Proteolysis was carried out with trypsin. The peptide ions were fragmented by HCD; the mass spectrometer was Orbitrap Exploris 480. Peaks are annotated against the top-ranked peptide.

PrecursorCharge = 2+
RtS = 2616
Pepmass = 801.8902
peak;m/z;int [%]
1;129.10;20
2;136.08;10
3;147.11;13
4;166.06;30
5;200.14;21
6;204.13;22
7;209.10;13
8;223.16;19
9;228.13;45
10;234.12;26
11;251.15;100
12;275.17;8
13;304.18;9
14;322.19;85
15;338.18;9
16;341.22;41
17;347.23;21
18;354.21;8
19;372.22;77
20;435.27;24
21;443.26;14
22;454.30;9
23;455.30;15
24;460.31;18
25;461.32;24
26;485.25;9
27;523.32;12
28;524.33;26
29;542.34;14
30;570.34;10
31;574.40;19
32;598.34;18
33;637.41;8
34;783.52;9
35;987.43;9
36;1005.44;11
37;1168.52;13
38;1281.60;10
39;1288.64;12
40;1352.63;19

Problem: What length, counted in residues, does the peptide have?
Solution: Its length is 14 residues.

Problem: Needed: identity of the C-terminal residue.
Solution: Lysine (K)

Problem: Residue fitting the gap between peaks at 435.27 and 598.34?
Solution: The gap amounts to 163.07; the matching residue is tyrosine (Y) at residue mass 163.06.

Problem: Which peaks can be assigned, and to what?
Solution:
ion	m/z
y1 +K	147.11
y2 +G	204.13
y3 +A	275.17
y4 +P	372.22
y5 +A	443.26
y9	1005.44
y10 +Y	1168.52
y11 +L	1281.60
y12 +A	1352.63
b2 +LH	251.15
b3 +A	322.19
b4 +L	435.27
b5 +Y	598.34
y1-H2O	129.10
y4-H2O	354.21
y9-H2O	987.43
y12-CH4SO	1288.64
b3-H2O	304.18
a2	223.16
a5	570.34
internal HA	209.10
internal HALY	485.25
imm(Y)	136.08

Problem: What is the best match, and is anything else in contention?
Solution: LHALYWDNM(ox)APAGK
Posterior probability: 0.99